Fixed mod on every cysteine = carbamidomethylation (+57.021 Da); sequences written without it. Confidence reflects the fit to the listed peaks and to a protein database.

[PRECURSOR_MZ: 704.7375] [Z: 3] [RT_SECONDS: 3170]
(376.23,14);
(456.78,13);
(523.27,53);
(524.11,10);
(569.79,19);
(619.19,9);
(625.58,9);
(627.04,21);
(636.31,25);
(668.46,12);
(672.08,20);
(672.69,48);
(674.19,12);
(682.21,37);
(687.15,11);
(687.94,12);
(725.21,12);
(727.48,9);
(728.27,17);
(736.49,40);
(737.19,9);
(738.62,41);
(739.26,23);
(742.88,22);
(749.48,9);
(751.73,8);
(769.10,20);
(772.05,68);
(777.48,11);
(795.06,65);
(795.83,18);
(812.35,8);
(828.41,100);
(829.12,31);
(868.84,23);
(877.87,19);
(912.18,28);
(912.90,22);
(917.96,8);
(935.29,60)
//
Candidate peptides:
1) LEDVLAQPIDRILLFSGGR (very strong, 99%)
PTMs: none
Monoisotopic mass: 2111.1739 Da
Mass error: +7.9 ppm
Explained intensity: 55%
Bond coverage: 11 of 18
Organism: Trichococcus patagoniensis
Measured neutral mass: 2111.191 Da
Order not shown by the fragments: L1-E2, P8-I12, G17-R19
Fragment matches: 376.23 = y4 | 523.27 = y5 | 636.31 = y6 | 749.48 = y7 | 672.69 = y12++ | 736.49 = y13++ | 772.05 = y14++ | 828.41 = y15++ | 877.87 = y16++ | 935.29 = y17++ | 682.21 = b12++ | 739.26 = b13++ | 912.90 = b16++ | 868.84 = b15++ or y16-H2O++ | 524.11 = y5 13C

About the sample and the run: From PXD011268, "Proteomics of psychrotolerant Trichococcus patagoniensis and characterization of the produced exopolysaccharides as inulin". The sample derives from Trichococcus patagoniensis. Sample conditions: strain: DSM 18806T; material: cells; treatment: growth at 0 °C; extract: French press lysate, in-gel tryptic digest; fraction: gel slice b. Protein cleavage by trypsin. Mass spectrometer: LTQ Orbitrap. Fragmentation method: CID. MS2 resolution: low (0.5 m/z tolerance).